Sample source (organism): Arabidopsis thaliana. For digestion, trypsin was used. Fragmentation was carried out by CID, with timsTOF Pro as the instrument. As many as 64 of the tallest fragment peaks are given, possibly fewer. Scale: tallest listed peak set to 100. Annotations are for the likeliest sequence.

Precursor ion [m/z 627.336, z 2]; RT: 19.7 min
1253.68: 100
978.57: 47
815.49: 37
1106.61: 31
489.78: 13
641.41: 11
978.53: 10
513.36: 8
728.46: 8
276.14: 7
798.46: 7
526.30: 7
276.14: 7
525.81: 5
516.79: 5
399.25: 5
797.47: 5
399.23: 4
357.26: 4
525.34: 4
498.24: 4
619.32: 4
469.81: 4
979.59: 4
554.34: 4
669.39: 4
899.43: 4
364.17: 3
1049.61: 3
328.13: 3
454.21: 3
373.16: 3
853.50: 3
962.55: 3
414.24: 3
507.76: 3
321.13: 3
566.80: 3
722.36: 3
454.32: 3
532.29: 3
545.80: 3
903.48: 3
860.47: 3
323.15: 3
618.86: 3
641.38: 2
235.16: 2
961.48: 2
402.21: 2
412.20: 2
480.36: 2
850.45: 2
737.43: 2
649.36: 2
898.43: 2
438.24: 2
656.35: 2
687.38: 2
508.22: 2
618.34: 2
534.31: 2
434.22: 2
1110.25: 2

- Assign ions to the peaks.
  513.36 (y4), 641.41 (y5), 728.46 (y6), 815.49 (y7), 978.53 (y8), 489.78 (y8^2+), 1106.61 (y10), 276.14 (b3), 797.47 (y7-18), 798.46 (y7-17), 399.23 (y7-18^2+), 516.79 (y9-17^2+), 508.22 (b5-18), 618.34 (precursor-18^2+), 1253.68 (precursor)

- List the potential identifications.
  1. FGAYSSQRPLK 99%

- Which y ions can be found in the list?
  y4, y5, y6, y7, y8 and y10.

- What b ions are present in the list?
  b3.